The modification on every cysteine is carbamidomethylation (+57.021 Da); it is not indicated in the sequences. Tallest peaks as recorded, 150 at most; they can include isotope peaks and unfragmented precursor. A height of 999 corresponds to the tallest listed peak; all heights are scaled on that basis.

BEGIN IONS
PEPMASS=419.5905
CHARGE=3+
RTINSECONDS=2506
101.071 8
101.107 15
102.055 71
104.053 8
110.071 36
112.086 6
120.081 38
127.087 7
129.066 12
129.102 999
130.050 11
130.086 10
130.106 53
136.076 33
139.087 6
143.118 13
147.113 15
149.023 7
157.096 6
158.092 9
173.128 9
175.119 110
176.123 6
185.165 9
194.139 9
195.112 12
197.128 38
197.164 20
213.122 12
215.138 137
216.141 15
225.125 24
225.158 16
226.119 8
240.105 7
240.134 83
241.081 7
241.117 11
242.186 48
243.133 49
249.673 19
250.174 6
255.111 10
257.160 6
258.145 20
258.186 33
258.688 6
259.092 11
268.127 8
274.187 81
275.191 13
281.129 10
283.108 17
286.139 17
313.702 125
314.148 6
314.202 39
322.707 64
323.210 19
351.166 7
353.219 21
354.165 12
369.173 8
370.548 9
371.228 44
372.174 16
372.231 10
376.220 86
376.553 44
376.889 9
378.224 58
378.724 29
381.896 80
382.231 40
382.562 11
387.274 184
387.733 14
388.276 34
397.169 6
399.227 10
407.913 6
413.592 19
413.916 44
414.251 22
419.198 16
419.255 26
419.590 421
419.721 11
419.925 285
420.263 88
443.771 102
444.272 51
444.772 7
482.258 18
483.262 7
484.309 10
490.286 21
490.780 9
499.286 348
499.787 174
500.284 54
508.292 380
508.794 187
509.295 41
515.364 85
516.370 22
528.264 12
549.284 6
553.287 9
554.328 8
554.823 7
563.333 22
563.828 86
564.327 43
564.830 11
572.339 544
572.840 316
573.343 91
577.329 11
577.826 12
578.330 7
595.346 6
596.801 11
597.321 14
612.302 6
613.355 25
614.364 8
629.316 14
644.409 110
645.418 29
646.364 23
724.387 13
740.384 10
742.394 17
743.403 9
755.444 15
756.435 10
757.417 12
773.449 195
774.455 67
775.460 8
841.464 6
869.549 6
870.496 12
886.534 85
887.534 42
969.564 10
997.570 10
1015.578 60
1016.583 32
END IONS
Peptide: LKEIEEKLVR
Confidence in the match: high, 99%
Other possibilities: n/a
Theoretical neutral mass: 1255.7500 Da
Precursor error: -0.3 ppm
Backbone bonds with an ion: 9 of 9
Observed mass: 1255.750 Da
Order not shown by the fragments: none
Fragment matches:
y9++ 572.339
prec+++ 419.590
y8++ 508.292
y8-H2O++ 499.286
y9++ isotope 572.840
prec+++ isotope 419.925
y6 773.449
y8++ isotope 508.794
y3 387.274
y8-H2O++ isotope 499.787
int(EI-CO) 215.138
y5-H2O++ 313.702
y1 175.119
y5 644.409
y7++ 443.771
y9++ 2nd isotope 573.343
prec+++ 2nd isotope 420.263
y9-NH3++ 563.828
y7 886.534
y4 515.364
int(KE-H2O) 240.134
y2 274.187
y9+++ 381.896
imm(E) 102.055
y6 isotope 774.455
y5++ 322.707
y8 1015.578
y6-H2O++ 378.224
y8-H2O++ 2nd isotope 500.284
y7++ isotope 444.272
int(EI) 243.133
b2 242.186
b3 371.228
prec-NH3+++ 413.916
y9-NH3++ isotope 564.327
y7 isotope 887.534
y8++ 2nd isotope 509.295
y9+++ isotope 382.231
y5-H2O++ isotope 314.202
y3 isotope 388.276
y4++ 258.186
y8 isotope 1016.583
y5 isotope 645.418
y6-H2O++ isotope 378.724
b5 613.355
int(EI-H2O) 225.125
y9-H2O++ 563.333
y4 isotope 516.370
prec-NH3+++ isotope 414.251
b3-H2O 353.219
int(KE) 258.145
y4-NH3++ 249.673
y5++ isotope 323.210
b6 742.394
int(EIE) 372.174
b2-NH3 225.158
imm(K) 101.107
y6-H2O 755.444
int(EI-CO) isotope 216.141
b6-H2O 724.387
y2 isotope 275.191
b7 870.496
int(EIE-H2O) 354.165
y9-NH3++ 2nd isotope 564.830
int(EE) 259.092
y9+++ 2nd isotope 382.562
b4 484.309
y8-H2O 997.570
b3 isotope 372.231
y3++ 194.139
b6 isotope 743.403
y1-NH3 158.092
y6 2nd isotope 775.460
b5 isotope 614.364
y7++ 2nd isotope 444.772
int(EE-H2O) 241.081
y4++ isotope 258.688
y1 isotope 176.123
imm(R-NH3) 112.086
b5-H2O 595.346
y2-NH3 257.160
y4-NH3++ isotope 250.174

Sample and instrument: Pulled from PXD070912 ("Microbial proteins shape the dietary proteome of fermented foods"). The sample: material: tempeh; extract: SDS lysate, S-Trap tryptic peptides. The proteins were cleaved with trypsin. The instrument in this experiment was Orbitrap Exploris 480; ions were fragmented by HCD.